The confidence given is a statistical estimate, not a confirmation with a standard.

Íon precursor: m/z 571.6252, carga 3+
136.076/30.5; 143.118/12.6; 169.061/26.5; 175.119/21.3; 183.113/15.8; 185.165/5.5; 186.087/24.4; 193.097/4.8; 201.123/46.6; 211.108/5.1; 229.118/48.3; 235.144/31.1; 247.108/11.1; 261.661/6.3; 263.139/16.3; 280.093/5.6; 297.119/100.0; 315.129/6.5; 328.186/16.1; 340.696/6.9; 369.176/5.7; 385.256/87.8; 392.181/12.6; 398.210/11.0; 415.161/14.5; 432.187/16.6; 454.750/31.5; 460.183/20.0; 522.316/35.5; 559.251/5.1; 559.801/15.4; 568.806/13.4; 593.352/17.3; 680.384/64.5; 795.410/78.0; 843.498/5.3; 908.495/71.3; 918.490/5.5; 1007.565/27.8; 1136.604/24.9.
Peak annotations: y1 at 175.119, y3 at 385.256, y4 at 522.316, y4²⁺ at 261.661, y5 at 593.352, y6 at 680.384, y6²⁺ at 340.696, y7 at 795.410, y7²⁺ at 398.210, y8 at 908.495, y8²⁺ at 454.750, y9 at 1007.565, y10 at 1136.604, y10²⁺ at 568.806, b3 at 315.129, y10-H2O²⁺ at 559.801, b2-H2O at 169.061, b3-H2O at 297.119, b4-H2O at 460.183, b5-H2O at 559.251, internal GQ at 186.087, internal VE-CO at 201.123, internal VE-H2O at 211.108, internal VE at 229.118, internal YV-CO at 235.144, internal YV at 263.139, internal VEV at 328.186, internal YVE at 392.181, immonium Y at 136.076
Sequence: EGQYVEVLDSAHPLR
Est. probability: 99%
Lower-ranked matches: nothing close
Modified residues: none
Monoisotopic mass: 1711.8529 Da
Precursor error: +0.5 ppm
Cleavages seen: 10 of 14
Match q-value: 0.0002
Source protein: Obscurin (Obscn, A2AAJ9)
Protein's organism: Mus musculus
Observed mass: 1711.854 Da

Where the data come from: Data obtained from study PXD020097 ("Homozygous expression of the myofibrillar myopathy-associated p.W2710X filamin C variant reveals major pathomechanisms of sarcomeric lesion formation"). Sample: Mus musculus. The study examines homozygous knock-in mice carrying the myofibrillar myopathy-associated filamin C p.W2711X truncation to uncover mechanisms of sarcomeric lesion formation. Type I and type II fibers were laser-microdissected from soleus muscle of homozygous and wild-type mice and compared by label-free spectral-counting proteomics. Recorded for this sample: material: soleus muscle fiber sarcoplasm, laser-microdissected; extract: tryptic digest. Proteolysis: trypsin. Measured on Q Exactive.